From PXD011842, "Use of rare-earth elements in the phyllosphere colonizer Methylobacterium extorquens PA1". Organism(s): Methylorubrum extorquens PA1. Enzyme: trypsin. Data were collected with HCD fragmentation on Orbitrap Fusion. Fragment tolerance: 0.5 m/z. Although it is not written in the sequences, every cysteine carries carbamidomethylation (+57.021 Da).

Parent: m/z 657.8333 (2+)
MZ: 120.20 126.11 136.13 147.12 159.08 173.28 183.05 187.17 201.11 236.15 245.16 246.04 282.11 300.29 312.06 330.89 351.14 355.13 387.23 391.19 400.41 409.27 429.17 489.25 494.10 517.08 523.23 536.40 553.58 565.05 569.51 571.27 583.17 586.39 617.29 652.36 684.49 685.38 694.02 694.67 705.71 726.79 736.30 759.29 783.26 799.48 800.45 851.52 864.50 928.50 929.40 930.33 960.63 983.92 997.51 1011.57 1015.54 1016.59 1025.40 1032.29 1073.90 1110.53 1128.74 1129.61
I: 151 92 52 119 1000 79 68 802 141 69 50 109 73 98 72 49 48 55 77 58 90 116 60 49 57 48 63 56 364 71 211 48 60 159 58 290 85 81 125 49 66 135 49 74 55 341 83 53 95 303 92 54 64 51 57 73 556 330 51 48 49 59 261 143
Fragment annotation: 147.12 is y1 +K; 246.04 is y2 +V; 409.27 is y3 +Y; 523.23 is y4 +N; 652.36 is y5 +E; 799.48 is y6 +F; 400.41 is y6^2+; 928.50 is y7 +E; 1015.54 is y8 +S; 1128.74 is y9 +I; 187.17 is b2 +SV; 300.29 is b3 +I; 387.23 is b4 +S; 997.51 is y8-H2O; 1110.53 is y9-H2O; 159.08 is a2; 120.20 is Imm-F; 136.13 is Imm-Y; 800.45 is y6 iso1; 929.40 is y7 iso1; 1016.59 is y8 iso1; 1129.61 is y9 iso1
Assignment: SVISEFENYVK
P(correct): 99%
Precursor mass error: +1.3 ppm; Matched intensity: 61%; Cleavages seen: 9 of 10; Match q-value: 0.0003; Source protein: Lon protease (lon, A0AAX3WQH4); Location: 140-150